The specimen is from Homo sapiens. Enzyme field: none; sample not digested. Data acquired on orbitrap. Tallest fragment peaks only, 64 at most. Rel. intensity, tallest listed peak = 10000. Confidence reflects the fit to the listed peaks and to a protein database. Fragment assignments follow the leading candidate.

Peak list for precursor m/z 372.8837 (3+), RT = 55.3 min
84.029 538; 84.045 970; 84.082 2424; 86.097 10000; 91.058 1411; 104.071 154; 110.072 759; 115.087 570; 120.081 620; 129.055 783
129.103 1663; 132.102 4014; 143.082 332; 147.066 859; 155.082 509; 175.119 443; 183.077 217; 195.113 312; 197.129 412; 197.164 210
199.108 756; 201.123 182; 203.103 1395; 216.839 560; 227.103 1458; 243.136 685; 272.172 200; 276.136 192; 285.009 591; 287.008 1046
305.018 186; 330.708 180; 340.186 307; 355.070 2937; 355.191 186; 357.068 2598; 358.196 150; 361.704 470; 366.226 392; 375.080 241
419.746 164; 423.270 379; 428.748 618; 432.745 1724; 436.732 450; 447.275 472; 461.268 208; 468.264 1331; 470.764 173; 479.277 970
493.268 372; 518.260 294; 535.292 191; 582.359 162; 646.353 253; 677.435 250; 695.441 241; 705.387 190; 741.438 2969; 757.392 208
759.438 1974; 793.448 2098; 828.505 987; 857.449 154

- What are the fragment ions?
  84.045 Imm-E-H2O | 84.082 Imm-K-NH3 | 86.097 Imm-L/I | 132.102 y1 | 195.113 b3 2+ | 243.136 y2-H2O | 276.136 b2 | 340.186 y3-H2O | 358.196 y3 | 419.746 b7-H2O 2+ | 428.748 b7 2+ | 493.268 b8 2+ | 518.260 b4 | 582.359 b5-CH4SO | 646.353 b5 | 695.441 b6-CH4SO | 741.438 b6-H2O | 759.438 b6

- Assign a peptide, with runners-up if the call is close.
  KM(+15.99)LEKLPEL (prob. 99%)